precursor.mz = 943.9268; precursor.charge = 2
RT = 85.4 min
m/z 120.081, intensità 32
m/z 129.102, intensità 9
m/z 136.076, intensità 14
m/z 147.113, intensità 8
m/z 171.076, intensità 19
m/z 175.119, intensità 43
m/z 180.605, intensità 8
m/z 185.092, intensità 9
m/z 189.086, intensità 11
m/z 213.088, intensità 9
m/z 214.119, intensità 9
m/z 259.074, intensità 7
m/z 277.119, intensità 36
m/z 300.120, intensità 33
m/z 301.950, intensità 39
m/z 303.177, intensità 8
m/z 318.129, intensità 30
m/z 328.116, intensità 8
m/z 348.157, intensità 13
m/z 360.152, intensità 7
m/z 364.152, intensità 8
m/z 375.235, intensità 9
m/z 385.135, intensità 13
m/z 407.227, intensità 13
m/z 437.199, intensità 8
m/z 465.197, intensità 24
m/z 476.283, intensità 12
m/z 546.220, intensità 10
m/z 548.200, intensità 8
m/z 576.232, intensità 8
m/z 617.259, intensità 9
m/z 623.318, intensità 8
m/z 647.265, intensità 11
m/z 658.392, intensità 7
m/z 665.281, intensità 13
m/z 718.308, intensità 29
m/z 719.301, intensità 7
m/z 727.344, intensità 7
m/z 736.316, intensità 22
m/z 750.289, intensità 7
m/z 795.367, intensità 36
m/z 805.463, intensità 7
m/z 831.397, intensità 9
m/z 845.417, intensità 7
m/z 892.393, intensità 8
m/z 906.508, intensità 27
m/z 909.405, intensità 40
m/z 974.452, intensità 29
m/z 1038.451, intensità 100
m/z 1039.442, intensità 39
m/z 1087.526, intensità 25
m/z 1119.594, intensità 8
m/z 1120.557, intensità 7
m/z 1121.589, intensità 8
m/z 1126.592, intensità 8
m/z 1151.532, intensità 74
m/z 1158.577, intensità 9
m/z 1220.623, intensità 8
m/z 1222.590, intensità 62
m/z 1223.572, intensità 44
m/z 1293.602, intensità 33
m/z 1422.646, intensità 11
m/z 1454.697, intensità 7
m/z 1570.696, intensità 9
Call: TSEFEAAIENGDM(ox)TSLR
How sure: 0.99
Modifications: oxidation on M13 | Error: +1.4 ppm | Intensity explained: 65% | Backbone bonds with an ion: 13 of 16 | Stretches of unproven order: T1-S2, G11-D12, S15-L16
Peak annotations: y9 (1038.45), y10 (1151.53), y11 (1222.59), y1 (175.12), y8 (909.41), y7 (795.37), internal EF (277.12), y12 (1293.60), b3-H2O (300.12), immonium F (120.08), b3 (318.13), b7-H2O (718.31), y9-CH4SO (974.45), b4 (465.20), b7 (736.32), b2-H2O (171.08), internal FEA (348.16), b6 (665.28), y4 (476.28), y13 (1422.65), b6-H2O (647.27), b2 (189.09), b8-H2O (831.40), y11-CH4SO (1158.58), y3 (375.24), a4 (437.20), y5 (623.32), b5-H2O (576.23), y8-NH3 (892.39), internal SEF (364.15)

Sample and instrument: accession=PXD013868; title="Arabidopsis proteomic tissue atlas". The specimen is from Arabidopsis thaliana. Atlas of the proteome and phosphoproteome of 30 tissues of Arabidopsis thaliana Col-0, with protein complex profiling by size-exclusion chromatography in leaf, flower and root, and a seed protein chase experiment with cycloheximide or MG132 over 8 to 24 h. Each sample was deeply fractionated offline, so runs are fractions of samples. Conditions of this sample: strain: Columbia-0; genotype: wild type. Digestion enzyme: trypsin. Fragmentation: HCD; instrument: Q Exactive HF.